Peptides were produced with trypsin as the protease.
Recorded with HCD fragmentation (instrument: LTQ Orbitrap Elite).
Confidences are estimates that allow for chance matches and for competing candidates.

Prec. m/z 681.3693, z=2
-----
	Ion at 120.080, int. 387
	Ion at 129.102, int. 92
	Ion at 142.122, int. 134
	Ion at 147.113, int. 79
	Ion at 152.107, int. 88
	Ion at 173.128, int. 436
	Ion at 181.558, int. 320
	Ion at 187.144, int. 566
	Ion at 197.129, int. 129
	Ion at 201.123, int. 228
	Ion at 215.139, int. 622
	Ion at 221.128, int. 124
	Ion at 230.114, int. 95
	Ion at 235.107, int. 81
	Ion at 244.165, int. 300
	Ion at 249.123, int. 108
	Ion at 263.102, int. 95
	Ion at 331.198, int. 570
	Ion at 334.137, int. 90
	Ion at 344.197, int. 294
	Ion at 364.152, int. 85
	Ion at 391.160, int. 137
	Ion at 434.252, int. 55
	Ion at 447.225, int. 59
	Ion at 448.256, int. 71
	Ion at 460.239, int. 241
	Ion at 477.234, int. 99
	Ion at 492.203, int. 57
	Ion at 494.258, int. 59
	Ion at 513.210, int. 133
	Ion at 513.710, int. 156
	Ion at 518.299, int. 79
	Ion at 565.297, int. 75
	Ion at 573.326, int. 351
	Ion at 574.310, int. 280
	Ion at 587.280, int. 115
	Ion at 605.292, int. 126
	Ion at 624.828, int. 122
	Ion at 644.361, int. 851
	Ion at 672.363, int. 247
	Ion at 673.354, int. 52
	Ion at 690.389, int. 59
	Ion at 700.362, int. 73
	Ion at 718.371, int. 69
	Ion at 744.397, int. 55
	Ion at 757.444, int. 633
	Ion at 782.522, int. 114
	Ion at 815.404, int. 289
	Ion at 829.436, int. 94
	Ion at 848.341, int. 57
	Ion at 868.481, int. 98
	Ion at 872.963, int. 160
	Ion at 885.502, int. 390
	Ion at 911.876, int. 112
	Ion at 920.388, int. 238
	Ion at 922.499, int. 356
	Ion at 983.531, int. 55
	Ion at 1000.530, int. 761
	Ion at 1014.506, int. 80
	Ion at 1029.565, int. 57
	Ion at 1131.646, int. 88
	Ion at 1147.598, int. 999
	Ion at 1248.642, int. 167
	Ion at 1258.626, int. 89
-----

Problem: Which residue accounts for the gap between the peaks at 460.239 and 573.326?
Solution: Gap: 113.087 | Match: leucine or isoleucine (L/I) | Residue mass: 113.084

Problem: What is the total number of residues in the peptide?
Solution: 12 residues long.

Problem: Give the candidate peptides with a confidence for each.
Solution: LTFDQLALESPK [almost certain]

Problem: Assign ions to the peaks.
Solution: 120.080 is imm F | 129.102 is y(1)-H2O | 147.113 is y(1) | 187.144 is a(2) | 197.129 is b(2)-H2O | 215.139 is b(2) | 221.128 is internal TF-CO | 235.107 is internal FD-CO | 244.165 is y(2) | 249.123 is internal TF | 263.102 is internal FD | 331.198 is y(3) | 344.197 is b(3)-H2O | 364.152 is internal TFD | 391.160 is internal FDQ | 434.252 is y(8)-H2O^2 | 460.239 is y(4) | 477.234 is b(4) | 565.297 is y(10)-H2O^2 | 573.326 is y(5) | 587.280 is b(5)-H2O | 605.292 is b(5) | 624.828 is y(11)^2 | 644.361 is y(6) | 672.363 is p-H2O^2 | 700.362 is b(6)-H2O | 718.371 is b(6) | 757.444 is y(7) | 868.481 is y(8)-NH3 | 885.502 is y(8) | 1000.530 is y(9) | 1014.506 is b(9)-NH3 | 1147.598 is y(10) | 1248.642 is y(11)